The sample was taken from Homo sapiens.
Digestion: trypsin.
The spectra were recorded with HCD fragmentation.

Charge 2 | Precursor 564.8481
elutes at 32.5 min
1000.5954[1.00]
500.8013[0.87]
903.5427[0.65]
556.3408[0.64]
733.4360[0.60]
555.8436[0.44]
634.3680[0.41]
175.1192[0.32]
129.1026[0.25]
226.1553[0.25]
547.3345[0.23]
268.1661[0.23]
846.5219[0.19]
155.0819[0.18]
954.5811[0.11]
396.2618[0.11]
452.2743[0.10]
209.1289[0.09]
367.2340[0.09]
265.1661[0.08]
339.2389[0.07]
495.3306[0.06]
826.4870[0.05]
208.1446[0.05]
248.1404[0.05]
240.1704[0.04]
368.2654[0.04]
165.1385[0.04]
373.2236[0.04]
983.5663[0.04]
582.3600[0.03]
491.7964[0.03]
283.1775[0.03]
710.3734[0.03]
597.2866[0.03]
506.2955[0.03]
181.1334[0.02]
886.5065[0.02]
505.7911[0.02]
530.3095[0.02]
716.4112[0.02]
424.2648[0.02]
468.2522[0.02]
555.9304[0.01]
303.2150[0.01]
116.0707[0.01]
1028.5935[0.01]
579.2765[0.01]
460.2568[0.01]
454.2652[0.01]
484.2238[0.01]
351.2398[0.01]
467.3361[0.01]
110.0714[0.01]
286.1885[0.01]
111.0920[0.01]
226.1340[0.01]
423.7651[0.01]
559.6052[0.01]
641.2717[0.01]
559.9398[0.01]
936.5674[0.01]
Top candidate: KPGIVSPFKR [high, 99%]
PTMs: none; Theoretical neutral mass: 1127.6815 Da; Intensity explained: 90%; Protein match: Cerebral cavernous malformations 2 protein (CCM2, Q9BSQ5); Species: Homo sapiens; Neutral mass: 1127.682 Da
Peak identities:
- PG internal, 155.0819
- y1, 175.1192
- b2-H2O, 208.1446
- b2-NH3, 209.1289
- b2, 226.1553
- b3-H2O, 265.1661
- PGI internal, 268.1661
- b3, 283.1775
- y2-NH3, 286.1885
- y2, 303.2150
- PGIV internal, 367.2340
- a4, 368.2654
- PFK internal, 373.2236
- b4, 396.2618
- y7 2+, 423.7651
- y8 2+, 452.2743
- PGIVS internal, 454.2652
- SPFK internal, 460.2568
- a5, 467.3361
- y9-H2O 2+, 491.7964
- b5, 495.3306
- y9 2+, 500.8013
- y4-NH3, 530.3095
- y4, 547.3345
- precursor-H2O 2+, 555.8436
- precursor-NH3 2+, 556.3408
- b6, 582.3600
- y5, 634.3680
- y6-NH3, 716.4112
- y6, 733.4360
- b8, 826.4870
- y7, 846.5219
- y8, 903.5427
- b9-H2O, 936.5674
- b9, 954.5811
- y9-NH3, 983.5663
- y9, 1000.5954